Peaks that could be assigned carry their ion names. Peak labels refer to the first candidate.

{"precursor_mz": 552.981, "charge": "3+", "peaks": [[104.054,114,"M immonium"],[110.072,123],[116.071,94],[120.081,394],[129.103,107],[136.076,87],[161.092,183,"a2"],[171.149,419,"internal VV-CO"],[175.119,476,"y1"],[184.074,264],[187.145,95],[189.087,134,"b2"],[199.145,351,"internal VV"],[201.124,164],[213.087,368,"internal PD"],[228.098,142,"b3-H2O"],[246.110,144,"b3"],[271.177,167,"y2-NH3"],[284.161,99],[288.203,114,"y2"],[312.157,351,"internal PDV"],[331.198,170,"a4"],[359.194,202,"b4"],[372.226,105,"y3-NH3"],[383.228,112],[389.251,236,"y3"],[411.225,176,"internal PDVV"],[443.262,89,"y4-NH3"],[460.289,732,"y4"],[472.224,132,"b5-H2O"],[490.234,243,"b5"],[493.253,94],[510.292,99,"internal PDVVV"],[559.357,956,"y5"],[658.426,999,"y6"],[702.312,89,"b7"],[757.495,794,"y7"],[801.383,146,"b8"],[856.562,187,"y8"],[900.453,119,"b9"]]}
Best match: TSGLMPDVVVVVATIR - 0.99
Intensity explained: 84%
Cleavages seen: 13 of 15
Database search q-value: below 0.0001
Species: Neurospora crassa

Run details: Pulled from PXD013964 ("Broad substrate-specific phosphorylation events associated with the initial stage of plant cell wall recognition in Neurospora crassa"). The sample material stems from Neurospora crassa. Sample conditions: strain: FGSC 2489; genotype: wild type; medium: Vogel's salts, pre-grown on 2% sucrose; treatment: D-xylose; dose: 2 mM; time: 2 minute. Protease used: trypsin. The peptides were measured on Q Exactive.